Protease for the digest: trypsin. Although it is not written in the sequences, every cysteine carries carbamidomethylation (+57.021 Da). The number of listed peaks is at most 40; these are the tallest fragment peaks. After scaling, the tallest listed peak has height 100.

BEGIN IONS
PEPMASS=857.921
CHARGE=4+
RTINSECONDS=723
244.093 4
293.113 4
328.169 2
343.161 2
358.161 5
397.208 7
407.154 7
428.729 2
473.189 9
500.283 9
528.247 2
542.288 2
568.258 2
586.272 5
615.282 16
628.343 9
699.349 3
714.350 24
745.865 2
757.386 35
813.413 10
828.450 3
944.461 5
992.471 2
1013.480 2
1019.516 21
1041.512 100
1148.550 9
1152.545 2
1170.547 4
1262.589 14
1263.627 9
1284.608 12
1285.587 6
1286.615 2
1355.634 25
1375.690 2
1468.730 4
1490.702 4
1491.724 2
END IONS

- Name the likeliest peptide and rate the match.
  {"RTEIQEVYENIDIEDLIANEPMVVSMSYK": 0.99}

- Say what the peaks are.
  397.208,y3
528.247,y4
615.282,y5
714.350,y6
813.413,y7
944.461,y8
1041.512,y9
1170.547,y10
1284.608,y11
1355.634,y12
1468.730,y13
500.283,b4
628.343,b5
757.386,b6
428.729,b7^2
1019.516,b8
1148.550,b9
1262.589,b10
1375.690,b11
1490.702,b12
745.865,b12^2
1152.545,y10-H2O
244.093,int. EN
293.113,int. YE
328.169,int. PMV
343.161,int. NID
358.161,int. DIE
407.154,int. YEN
473.189,int. DIED

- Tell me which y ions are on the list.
  y3, y4, y5, y6, y7, y8, y9, y10, y11, y12 and y13.